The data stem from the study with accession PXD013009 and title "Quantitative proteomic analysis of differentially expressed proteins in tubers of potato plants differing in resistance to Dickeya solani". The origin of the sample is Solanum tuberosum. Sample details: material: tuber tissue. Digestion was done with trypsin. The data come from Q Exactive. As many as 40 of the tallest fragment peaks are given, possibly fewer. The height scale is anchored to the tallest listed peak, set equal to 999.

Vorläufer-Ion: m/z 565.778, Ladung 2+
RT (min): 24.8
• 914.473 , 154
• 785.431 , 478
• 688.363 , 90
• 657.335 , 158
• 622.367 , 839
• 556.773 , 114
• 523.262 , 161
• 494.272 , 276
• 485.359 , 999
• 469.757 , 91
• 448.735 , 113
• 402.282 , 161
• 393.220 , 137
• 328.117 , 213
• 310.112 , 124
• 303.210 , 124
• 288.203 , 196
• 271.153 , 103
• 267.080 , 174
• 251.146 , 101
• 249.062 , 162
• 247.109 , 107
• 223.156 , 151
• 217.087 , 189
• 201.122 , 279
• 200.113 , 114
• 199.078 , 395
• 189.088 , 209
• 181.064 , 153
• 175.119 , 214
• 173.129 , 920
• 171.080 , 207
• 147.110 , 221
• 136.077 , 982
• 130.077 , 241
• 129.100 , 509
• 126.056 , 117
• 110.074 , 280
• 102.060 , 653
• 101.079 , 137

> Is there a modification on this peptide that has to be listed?
No, nothing to report.

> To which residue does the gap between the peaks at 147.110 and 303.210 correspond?
The spacing of 156.100 matches arginine (R), whose residue mass is 156.101.

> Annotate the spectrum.
y1 +K 147.110; y2 +R 303.210; y3 +V 402.282; y5 +GY 622.367; y6 +Y 785.431; y6²⁺ 393.220; y7 +E 914.473; y1-H2O 129.100; y7-H2O²⁺ 448.735; b3-H2O 328.117; a2 189.088; precursor-H2O²⁺ 556.773; Y immonium 136.077

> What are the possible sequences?
ESEYGYVRK
Confidence in the match: 99%

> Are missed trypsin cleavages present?
Yes, 1: after R8.

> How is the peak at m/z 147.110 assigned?
m/z 147.110, ion y1, the last residue (K), charge 1+.